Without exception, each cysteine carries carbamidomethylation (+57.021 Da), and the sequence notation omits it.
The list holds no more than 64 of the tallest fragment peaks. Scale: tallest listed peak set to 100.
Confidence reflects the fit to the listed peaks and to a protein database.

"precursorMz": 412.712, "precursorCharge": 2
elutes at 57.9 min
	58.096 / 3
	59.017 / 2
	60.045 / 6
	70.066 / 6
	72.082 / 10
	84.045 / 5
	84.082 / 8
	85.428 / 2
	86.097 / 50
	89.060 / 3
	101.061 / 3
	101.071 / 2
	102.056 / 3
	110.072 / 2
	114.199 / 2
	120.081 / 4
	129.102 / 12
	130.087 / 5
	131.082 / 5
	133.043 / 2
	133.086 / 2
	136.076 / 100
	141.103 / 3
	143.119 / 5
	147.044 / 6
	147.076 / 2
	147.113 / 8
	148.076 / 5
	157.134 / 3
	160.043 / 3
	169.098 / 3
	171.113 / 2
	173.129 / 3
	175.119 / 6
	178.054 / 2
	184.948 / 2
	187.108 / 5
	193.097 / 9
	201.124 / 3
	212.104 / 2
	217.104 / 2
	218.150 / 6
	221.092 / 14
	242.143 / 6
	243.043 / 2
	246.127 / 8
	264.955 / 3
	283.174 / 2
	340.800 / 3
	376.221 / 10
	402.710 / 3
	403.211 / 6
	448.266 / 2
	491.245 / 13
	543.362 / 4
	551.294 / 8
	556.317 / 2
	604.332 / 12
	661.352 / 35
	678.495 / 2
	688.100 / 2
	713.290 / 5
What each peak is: 147.113 -> y1, 218.150 -> y2, 376.221 -> y4, 491.245 -> y5, 246.127 -> y5^2+, 604.332 -> y6, 661.352 -> y7, 221.092 -> b2, 129.102 -> y1-H2O, 130.087 -> y1-NH3, 201.124 -> y2-NH3, 193.097 -> a2, 143.119 -> int GL-CO, 171.113 -> int GL, 84.082 -> imm K-NH3, 86.097 -> imm L/I, 136.076 -> imm Y
Peptide: YGLDGTAK 99%
Chemical formula: C36H57N9O13
Theoretical neutral mass: 823.4076 Da
Intensity explained: 65%
Bond coverage: 6 of 7
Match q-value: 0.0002
Source protein: Dihydroxyacetone kinase 1 (DAK1, P54838)
Protein positions: 171-178
Species: Saccharomyces cerevisiae
Precursor neutral mass: 823.409 Da
Order not shown by the fragments: G5-T6

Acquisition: Material from Saccharomyces cerevisiae was analysed. FLAG-tagged Xrn1 interactome affinity purified from yeast, separated by SDS-PAGE, in-gel trypsin digestion, LC-MS/MS on Q Exactive. The proteins underwent trypsin digestion. MS instrument: Q Exactive | fragmentation: HCD.